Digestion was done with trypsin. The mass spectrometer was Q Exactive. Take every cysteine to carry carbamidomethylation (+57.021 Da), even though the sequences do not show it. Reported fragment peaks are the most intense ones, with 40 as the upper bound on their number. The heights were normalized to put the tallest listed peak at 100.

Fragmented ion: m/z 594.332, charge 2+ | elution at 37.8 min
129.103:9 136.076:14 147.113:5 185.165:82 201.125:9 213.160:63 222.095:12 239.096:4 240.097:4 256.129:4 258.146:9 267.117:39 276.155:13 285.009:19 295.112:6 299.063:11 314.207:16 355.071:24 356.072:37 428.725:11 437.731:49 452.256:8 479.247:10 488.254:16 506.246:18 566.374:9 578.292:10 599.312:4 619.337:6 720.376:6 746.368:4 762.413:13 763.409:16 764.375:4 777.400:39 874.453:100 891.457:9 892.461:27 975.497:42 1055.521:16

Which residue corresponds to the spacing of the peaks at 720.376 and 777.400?
The match is glycine (G): gap 57.024, residue mass 57.021.

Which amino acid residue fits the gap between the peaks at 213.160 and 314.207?
The peaks are 101.047 apart, matching threonine (T) with residue mass 101.048.

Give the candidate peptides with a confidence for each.
LVTPGTLTEEK
Match confidence: almost certain, 99%
Alternative assignments: n/a

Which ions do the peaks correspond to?
129.103 y1-H2O, 147.113 y1, 185.165 a2, 201.125 int(VT), 213.160 b2, 256.129 int(TPG), 258.146 y2-H2O, 276.155 y2, 314.207 b3, 428.725 y8-H2O 2+, 437.731 y8 2+, 479.247 y9-H2O 2+, 488.254 y9 2+, 506.246 y4, 720.376 y6, 777.400 y7, 874.453 y8, 975.497 y9

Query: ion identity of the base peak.
m/z 874.453 is assigned as y8, that is, the last 8 residues (PGTLTEEK), charge 1+.

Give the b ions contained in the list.
b2 and b3.